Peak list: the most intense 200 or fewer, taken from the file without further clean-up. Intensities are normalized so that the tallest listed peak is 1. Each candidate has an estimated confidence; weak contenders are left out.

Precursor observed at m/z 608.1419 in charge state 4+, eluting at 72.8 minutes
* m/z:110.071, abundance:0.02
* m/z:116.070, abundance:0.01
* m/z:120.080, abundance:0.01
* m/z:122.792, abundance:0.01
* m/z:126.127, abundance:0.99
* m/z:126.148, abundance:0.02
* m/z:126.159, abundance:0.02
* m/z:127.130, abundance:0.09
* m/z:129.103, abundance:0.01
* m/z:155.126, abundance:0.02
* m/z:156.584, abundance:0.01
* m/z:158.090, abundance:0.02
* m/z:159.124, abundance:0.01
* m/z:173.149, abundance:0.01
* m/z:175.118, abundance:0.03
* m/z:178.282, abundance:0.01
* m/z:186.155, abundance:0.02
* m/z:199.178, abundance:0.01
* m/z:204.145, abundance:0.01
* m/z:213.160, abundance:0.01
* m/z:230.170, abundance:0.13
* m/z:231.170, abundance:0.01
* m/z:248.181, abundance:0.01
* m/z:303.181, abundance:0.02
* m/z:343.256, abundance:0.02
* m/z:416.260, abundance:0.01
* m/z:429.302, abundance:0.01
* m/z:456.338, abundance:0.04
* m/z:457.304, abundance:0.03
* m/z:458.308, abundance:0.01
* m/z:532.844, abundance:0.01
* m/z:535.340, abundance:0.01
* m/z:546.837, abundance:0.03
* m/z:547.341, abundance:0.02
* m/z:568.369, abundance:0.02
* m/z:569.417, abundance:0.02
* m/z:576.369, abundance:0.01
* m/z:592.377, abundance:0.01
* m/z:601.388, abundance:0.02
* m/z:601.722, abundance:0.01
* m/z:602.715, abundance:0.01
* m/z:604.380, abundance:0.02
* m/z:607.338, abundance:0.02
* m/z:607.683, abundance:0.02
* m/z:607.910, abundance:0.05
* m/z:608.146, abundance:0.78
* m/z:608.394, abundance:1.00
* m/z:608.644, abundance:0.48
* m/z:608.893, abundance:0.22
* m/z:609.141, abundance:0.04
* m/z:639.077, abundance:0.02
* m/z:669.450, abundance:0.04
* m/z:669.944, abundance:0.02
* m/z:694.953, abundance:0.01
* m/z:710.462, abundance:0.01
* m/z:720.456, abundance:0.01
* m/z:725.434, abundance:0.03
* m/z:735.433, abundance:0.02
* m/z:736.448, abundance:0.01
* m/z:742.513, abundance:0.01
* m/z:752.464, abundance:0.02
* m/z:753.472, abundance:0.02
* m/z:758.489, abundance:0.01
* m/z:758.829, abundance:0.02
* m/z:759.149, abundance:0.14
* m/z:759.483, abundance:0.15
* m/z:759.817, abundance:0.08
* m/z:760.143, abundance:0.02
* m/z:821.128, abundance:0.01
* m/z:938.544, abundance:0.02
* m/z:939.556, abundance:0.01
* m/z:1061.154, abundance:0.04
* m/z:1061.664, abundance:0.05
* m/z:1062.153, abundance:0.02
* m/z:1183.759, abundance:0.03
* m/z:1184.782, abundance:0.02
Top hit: (ac)-GK(tmt)FMK(tmt)PGK(tmt)VVLVLAGR
Probability: 99%
Not ruled out: none found
Theoretical neutral mass: 2428.5325 Da; Error: +2.5 ppm; Explained intensity: 76%; Bonds covered: 10 of 15; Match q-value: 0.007; Observed mass: 2428.538 Da
Explained peaks: 175.118 y1, 303.181 y3, 416.260 y4, 669.450 y11^2+, 457.304 b2, 604.380 b3, 546.837 b5^2+, 535.340 b8^3+, 568.369 b9^3+, 601.388 b10^3+, 639.077 b11^3+, 158.090 y1-NH3, 710.462 y7-NH3, 429.302 a2, 576.369 a3, 608.146 precursor^4+, 120.080 imm(F), 230.170 whole tag, 126.127 reporter ion, 127.130 reporter ion, 458.308 b2 M+1, 547.341 b5^2+ M+1, 601.722 b10^3+ M+1, 608.394 precursor^4+ M+1, 608.644 precursor^4+ M+2, 608.893 precursor^4+ M+3

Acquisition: Organisms in this study: Homo sapiens and Rattus norvegicus. Peptides were generated by digestion with Arg-C. How were the spectra acquired? On Orbitrap Fusion Lumos, using HCD.